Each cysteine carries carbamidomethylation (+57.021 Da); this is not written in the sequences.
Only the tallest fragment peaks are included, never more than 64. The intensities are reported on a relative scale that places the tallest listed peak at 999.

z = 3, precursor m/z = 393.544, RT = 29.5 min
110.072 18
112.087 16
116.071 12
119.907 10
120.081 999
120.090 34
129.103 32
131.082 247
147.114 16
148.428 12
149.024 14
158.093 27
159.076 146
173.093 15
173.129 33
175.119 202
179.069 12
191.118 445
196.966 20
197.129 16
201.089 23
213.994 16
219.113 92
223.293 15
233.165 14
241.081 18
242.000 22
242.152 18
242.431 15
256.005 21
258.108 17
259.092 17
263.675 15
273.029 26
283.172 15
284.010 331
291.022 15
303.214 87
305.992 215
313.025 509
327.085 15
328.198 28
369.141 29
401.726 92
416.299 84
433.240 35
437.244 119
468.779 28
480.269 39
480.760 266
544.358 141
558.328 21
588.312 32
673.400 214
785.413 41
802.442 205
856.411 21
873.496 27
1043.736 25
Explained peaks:
ion	m/z
y1	175.12
y2	303.21
y3	416.30
y4	544.36
y5	673.40
y6	802.44
y6++	401.73
y7++	437.24
y8++	480.76
b2	219.11
y1-NH3	158.09
y5-H2O++	328.20
y6-NH3	785.41
a2	191.12
internal SA-CO	131.08
internal SA	159.08
internal AQ(deam)-CO	173.09
internal AQ(deam)	201.09
internal Q(deam)E-H2O	241.08
internal QL	242.15
internal EQ	258.11
internal Q(deam)E	259.09
imm. R-NH3	112.09
imm. F	120.08
Best candidate: AFSAQ(deam)EQLKR
Certainty: 0.99
Next best: none in contention
PTMs: deamidation on Q5
Elemental formula: C51H83N15O17
Theoretical neutral mass: 1177.6091 Da
Cleavages seen: 8 of 9
Protein match: Zinc finger protein 19 (ZNF19, P17023)
Neutral mass: 1177.610 Da
Residues the ladder does not order: A1-F2

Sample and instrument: The sample under study is from Homo sapiens. Cleavage enzyme: trypsin. Fragmentation type: HCD.